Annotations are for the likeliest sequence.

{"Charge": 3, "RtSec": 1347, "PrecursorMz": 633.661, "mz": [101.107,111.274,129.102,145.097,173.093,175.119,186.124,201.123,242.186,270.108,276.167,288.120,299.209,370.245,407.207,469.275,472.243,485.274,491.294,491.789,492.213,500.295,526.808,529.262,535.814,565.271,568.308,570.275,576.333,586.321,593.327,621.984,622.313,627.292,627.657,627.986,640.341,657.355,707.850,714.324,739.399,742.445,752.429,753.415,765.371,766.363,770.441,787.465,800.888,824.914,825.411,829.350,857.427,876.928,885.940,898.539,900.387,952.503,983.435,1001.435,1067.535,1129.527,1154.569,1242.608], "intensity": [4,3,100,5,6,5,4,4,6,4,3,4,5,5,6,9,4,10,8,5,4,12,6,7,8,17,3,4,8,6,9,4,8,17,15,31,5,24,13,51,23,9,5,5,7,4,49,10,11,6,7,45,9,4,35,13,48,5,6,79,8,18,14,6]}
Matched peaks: 175.12 y1, 276.17 y2, 407.21 y3, 570.28 y4, 627.29 y5, 714.32 y6, 829.35 y7, 900.39 y8, 1001.44 y9, 1129.53 y10, 565.27 y10^2+, 1242.61 y11, 707.85 y13^2+, 765.37 y14^2+, 800.89 y15^2+, 857.43 y16^2+, 885.94 y17^2+, 186.12 b2, 299.21 b3, 370.25 b4, 485.27 b5, 586.32 b6, 657.36 b7, 770.44 b8, 898.54 b9, 500.30 b10^2+, 535.81 b11^2+, 593.33 b12^2+, 983.44 y9-H2O, 492.21 y9-H2O^2+, 876.93 y17-H2O^2+, 568.31 b6-H2O, 752.43 b8-H2O, 753.42 b8-NH3, 491.29 b10-H2O^2+, 491.79 b10-NH3^2+, 526.81 b11-H2O^2+, 101.11 a1, 742.45 a8, 627.66 precursor-H2O^3+, 627.99 precursor-NH3^3+, 145.10 int. TA-CO, 173.09 int. TA, 242.19 int. LK, 270.11 int. ADT-H2O, 288.12 int. ADT
Best match: KGLADTALKTADSGYMTR [very high]
PTMs: none
Elemental formula: C80H135N23O28S
Theoretical neutral mass: 1897.9568 Da
Explained intensity: 74%
Bond coverage: 17 of 17
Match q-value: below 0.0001
Protein match: DNA-directed RNA polymerase subunit beta' (rpoC, B2UQY1)
Neutral mass: 1897.961 Da
Probably mixed in: ISDNVYTQLSK/2 at m/z 634.33, with 201.12 b2, 529.26 b5, 576.33 y5, 739.40 y6, 1067.54 y9, 1154.57 y10

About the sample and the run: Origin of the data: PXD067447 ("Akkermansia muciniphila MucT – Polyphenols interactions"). The sample was taken from Akkermansia muciniphila ATCC BAA-835. The peptides result from digestion with trypsin. The mass spectrometer used was Orbitrap Exploris 480, with HCD as the fragmentation method.